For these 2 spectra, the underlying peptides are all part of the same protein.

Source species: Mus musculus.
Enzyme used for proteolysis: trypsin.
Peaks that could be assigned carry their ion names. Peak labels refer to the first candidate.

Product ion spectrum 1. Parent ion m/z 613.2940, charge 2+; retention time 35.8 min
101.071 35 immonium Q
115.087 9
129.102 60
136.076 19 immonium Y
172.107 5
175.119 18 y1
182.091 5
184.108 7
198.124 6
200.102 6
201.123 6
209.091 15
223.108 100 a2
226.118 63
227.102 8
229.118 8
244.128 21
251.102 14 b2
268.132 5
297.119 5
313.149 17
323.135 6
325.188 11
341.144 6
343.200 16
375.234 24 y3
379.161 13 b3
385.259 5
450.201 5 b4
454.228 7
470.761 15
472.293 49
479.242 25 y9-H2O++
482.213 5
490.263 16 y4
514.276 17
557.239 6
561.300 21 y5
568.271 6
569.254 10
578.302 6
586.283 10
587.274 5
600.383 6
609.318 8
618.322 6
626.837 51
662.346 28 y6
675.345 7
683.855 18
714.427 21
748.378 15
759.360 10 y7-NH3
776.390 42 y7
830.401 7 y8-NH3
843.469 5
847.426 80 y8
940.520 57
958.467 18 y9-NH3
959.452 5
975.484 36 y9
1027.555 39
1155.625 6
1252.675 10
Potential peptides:
- SYQANTADTVR: firm

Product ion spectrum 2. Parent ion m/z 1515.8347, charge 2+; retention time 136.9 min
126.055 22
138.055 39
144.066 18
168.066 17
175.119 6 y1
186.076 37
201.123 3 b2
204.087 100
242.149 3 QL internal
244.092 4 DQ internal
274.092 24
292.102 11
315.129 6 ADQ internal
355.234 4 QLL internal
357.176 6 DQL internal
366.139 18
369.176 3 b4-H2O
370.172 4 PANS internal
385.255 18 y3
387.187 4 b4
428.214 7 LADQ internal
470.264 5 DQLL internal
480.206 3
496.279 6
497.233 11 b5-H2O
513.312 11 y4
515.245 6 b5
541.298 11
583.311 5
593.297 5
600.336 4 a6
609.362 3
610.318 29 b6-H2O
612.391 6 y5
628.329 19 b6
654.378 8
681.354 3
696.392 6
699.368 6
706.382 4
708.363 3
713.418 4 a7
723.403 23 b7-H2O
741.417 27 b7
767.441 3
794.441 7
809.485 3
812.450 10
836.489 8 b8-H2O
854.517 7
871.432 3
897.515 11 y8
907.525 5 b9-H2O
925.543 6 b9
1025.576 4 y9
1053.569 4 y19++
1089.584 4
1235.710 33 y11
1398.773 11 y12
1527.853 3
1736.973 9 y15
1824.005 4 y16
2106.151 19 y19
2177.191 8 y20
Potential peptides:
- SLADQLLIAPANSPLQYPLQGVEVQPLR: firm

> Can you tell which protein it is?
Beta-1,4 N-acetylgalactosaminyltransferase 1 (B4galnt1, Q09200).

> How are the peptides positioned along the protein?
SLADQLLIAPANSPLQYPLQGVEVQPLR (131-158), SYQANTADTVR (229-239).

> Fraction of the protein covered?
39 of 533 residues (7%).